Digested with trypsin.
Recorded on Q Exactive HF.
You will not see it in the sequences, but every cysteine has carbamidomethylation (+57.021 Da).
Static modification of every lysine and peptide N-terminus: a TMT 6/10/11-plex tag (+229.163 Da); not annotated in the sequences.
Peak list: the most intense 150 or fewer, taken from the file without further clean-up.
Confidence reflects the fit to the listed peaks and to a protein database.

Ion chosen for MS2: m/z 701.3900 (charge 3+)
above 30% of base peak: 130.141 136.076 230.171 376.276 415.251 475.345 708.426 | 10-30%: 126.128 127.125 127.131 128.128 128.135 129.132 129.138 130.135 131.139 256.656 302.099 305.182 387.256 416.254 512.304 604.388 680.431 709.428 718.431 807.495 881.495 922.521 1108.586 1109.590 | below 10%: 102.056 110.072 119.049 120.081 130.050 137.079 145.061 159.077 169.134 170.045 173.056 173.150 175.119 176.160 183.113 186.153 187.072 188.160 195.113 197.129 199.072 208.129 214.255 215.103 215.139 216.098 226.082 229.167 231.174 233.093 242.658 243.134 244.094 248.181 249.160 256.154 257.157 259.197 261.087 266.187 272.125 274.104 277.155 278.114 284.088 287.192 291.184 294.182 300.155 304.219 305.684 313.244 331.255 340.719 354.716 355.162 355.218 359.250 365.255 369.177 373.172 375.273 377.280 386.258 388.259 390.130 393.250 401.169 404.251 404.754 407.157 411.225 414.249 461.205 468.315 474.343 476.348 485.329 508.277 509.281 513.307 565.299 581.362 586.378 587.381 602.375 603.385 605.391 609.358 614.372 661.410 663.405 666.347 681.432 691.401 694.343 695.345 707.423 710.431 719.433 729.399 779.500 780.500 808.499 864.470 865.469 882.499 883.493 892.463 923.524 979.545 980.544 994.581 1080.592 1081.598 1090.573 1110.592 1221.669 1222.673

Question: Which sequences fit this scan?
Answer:
- GQPPVVDGELYNEVK [99%]

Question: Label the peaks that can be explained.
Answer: b2 415.25, y1 376.28, b5 708.43, y2 475.35, imm. Y 136.08, reporter ion 130.14, tag ion 230.17, y4 718.43, reporter ion 128.13, b9 1108.59, reporter ion 129.14, reporter ion 130.14, reporter ion 131.14, reporter ion 126.13, reporter ion 129.13, reporter ion 127.13, a5 680.43, b6 807.50, reporter ion 127.13, y3 604.39, y5 881.50, b5 isotope 709.43, a2 387.26, b7 922.52, reporter ion 128.14, b3 512.30, b2 isotope 416.25, int(DGE) 302.10, b9 isotope 1109.59, imm. E 102.06, b8 979.55, b1 287.19, int(PPVVD) 508.28, int(GE) 187.07, y3-H2O 586.38, int(VDG) 272.13, a9 1080.59, y1 isotope 377.28, y2 isotope 476.35, y4 isotope 719.43, b6 isotope 808.50, int(DG) 173.06, int(YN) 278.11, y5 isotope 882.50, int(NE) 244.09, y5-NH3 864.47, y3-NH3²⁺ 294.18, int(LY-CO) 249.16, int(VD) 215.10, int(PPVV) 393.25, b8 isotope 980.54, b7 isotope 923.52, int(NE-H2O) 226.08, int(PV-CO) 169.13, a5 isotope 681.43, int(PV) 197.13, a6 779.50, int(YNE) 407.16, a9 isotope 1081.60, y3 isotope 605.39, b10 1221.67, int(NE-CO) 216.10, y6 994.58, int(DGE-H2O) 284.09, int(PVVD) 411.23, int(VDGE) 401.17, int(PPVVDG) 565.30, b4 609.36, tag ion isotope 231.17, b3 isotope 513.31, int(DG-CO) 145.06, int(GEL) 300.16, imm. Y isotope 137.08, int(EL-CO) 215.14, b9-H2O 1090.57, int(GE-CO) 159.08, b9 2nd isotope 1110.59, y5-NH3 isotope 865.47, y3-H2O isotope 587.38, b10 isotope 1222.67, a6 isotope 780.50, int(PP) 195.11, b5 2nd isotope 710.43, int(PPVVD) isotope 509.28, b5-NH3 691.40, a1 259.20, a2 isotope 388.26, y1-NH3 359.25, a4 581.36, int(LY) 277.16, int(EL) 243.13

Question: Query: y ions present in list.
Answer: y1, y2, y3, y4, y5 and y6.

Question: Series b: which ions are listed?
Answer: b1, b2, b3, b4, b5, b6, b7, b8, b9 and b10.